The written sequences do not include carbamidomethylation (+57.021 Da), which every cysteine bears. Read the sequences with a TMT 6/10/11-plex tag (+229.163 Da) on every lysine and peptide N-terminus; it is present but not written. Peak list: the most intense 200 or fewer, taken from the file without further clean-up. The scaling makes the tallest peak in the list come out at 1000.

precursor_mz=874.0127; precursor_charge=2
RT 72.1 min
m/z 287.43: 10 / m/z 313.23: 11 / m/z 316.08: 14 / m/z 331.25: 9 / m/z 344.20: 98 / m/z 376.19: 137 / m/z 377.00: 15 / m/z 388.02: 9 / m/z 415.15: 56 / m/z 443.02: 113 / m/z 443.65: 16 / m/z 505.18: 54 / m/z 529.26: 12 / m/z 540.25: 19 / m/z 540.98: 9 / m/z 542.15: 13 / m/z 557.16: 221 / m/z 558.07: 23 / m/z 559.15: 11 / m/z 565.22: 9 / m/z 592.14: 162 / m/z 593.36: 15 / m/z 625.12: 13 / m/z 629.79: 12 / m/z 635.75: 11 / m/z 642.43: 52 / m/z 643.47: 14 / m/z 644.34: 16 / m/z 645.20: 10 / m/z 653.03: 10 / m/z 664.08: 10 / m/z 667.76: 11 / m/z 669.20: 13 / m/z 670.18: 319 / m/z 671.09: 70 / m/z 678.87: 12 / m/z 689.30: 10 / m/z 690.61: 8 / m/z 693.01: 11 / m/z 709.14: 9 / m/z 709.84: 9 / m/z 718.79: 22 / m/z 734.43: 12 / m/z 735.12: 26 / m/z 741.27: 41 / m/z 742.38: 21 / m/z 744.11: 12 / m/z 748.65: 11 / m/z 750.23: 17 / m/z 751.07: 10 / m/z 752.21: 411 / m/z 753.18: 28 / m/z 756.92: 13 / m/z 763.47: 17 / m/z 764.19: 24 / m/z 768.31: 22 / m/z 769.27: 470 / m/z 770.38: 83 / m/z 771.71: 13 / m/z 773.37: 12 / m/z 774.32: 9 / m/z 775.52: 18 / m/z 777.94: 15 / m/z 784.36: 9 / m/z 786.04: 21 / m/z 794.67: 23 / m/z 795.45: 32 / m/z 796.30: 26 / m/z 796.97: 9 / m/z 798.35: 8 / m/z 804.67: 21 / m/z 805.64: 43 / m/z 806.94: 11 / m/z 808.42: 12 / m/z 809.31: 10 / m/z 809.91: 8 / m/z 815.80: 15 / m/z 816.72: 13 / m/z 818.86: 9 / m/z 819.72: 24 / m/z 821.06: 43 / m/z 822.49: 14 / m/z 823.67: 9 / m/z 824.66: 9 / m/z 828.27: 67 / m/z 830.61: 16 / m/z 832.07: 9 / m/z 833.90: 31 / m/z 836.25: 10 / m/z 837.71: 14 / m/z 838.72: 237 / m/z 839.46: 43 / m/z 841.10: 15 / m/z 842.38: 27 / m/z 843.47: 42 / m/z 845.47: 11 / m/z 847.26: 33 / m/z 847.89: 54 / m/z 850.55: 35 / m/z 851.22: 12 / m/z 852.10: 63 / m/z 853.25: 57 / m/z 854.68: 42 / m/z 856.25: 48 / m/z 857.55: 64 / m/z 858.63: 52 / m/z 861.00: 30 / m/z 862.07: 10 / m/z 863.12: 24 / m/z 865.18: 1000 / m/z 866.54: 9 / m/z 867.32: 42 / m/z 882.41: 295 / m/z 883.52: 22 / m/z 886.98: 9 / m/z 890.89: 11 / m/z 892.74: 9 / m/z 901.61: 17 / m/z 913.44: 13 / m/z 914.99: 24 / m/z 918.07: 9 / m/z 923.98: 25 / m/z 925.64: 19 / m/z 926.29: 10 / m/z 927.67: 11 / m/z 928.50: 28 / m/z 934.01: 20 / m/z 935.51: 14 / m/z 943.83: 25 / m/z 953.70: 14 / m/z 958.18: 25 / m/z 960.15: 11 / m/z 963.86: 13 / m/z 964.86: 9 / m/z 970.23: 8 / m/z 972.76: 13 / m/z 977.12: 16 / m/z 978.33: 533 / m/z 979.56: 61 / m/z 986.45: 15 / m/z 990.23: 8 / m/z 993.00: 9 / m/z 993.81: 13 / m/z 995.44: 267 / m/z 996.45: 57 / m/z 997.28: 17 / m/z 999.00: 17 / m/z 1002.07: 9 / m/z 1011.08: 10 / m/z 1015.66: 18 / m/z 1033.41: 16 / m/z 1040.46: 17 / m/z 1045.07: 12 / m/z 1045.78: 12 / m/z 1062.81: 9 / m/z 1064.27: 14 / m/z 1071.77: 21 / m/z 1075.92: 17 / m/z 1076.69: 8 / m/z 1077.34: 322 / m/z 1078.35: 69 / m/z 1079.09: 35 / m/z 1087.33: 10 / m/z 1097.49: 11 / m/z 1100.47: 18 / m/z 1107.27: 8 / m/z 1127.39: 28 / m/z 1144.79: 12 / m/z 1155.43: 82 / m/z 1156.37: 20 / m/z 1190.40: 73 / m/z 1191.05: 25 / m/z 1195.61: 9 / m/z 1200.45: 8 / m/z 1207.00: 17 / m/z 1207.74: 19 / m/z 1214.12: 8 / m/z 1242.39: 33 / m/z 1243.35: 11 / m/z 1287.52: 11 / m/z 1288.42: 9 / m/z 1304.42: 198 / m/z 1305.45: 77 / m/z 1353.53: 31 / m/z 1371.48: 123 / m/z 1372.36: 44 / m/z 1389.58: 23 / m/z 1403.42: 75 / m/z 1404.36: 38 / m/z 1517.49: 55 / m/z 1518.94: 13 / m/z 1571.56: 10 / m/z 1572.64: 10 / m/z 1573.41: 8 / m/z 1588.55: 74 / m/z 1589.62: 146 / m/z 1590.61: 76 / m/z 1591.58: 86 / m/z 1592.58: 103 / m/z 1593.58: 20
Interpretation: NVNLVLLCSEK 0.99
Elemental formula: C71[13C]8H137N17[15N]2O22S; Mass error: -0.4 ppm; Share of listed intensity explained: 50%; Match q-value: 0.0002; Species: Mus musculus; Neutral mass: 1746.011 Da
Assignments: 978.33 -> y_6, 769.27 -> b_5, 752.21 -> y_4, 1077.34 -> y_7, 670.18 -> b_4, 882.41 -> b_6, 995.44 -> b_7, 557.16 -> b_3, 1304.42 -> y_9, 592.14 -> y_3, 376.19 -> y_1, 1371.48 -> b_10, 443.02 -> b_2, 344.20 -> b_1, 770.38 -> b_5 iso1, 1155.43 -> b_8, 1305.45 -> y_9 iso1, 1190.40 -> y_8, 671.09 -> b_4 iso1, 1078.35 -> y_7 iso1, 996.45 -> b_7 iso1, 415.15 -> a_2, 505.18 -> y_2, 1372.36 -> b_10 iso1, 741.27 -> a_5, 1242.39 -> b_9, 847.26 -> y_5-H2O, 1353.53 -> b_10-H2O, 753.18 -> y_4 iso1, 735.12 -> y_4-NH3, 558.07 -> b_3 iso1, 883.52 -> b_6 iso1, 1156.37 -> b_8 iso1, 377.00 -> y_1 iso1, 1243.35 -> b_9 iso1

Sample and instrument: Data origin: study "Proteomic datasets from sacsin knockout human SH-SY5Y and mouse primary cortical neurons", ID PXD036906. Organism(s): Mus musculus. Digestion: trypsin. Ion dissociation was performed by CID. Fragments were measured at unit resolution, so match them within 0.5 m/z.